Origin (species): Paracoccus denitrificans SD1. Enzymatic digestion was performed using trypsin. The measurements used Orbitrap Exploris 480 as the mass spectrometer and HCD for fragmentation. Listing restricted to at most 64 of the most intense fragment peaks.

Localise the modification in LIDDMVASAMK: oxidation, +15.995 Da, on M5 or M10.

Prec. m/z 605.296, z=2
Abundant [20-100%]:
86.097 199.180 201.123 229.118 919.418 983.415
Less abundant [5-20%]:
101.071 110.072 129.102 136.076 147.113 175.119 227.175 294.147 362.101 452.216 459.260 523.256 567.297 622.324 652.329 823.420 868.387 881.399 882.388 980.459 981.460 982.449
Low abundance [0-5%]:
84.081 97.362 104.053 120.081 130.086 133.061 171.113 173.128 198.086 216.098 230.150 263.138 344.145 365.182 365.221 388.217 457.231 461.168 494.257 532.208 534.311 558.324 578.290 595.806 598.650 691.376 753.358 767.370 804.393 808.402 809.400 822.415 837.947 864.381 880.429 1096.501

The signal assigned to y2 at 294.147, y4 at 452.216 and y5 at 523.256 is compatible with M10 and not with M5. The position is M10, as in LIDDMVASAM[+15.9949]K.

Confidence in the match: 0.99
Matched peaks:
147.113 y1
294.147 y2
365.182 y3
452.216 y4
523.256 y5
622.324 y6
753.358 y7
868.387 y8
983.415 y9
1096.501 y10
227.175 b2
457.231 b4
129.102 y1-H2O
130.086 y1-NH3
230.150 y2-CH4SO
388.217 y4-CH4SO
558.324 y6-CH4SO
804.393 y8-CH4SO
919.418 y9-CH4SO
199.180 a2
171.113 int. VA
201.123 int. ID-CO
229.118 int. ID
344.145 int. IDD
362.101 int. DDM
461.168 int. DDMV
84.081 imm(K-NH3)
86.097 imm(L/I)
104.053 imm(M)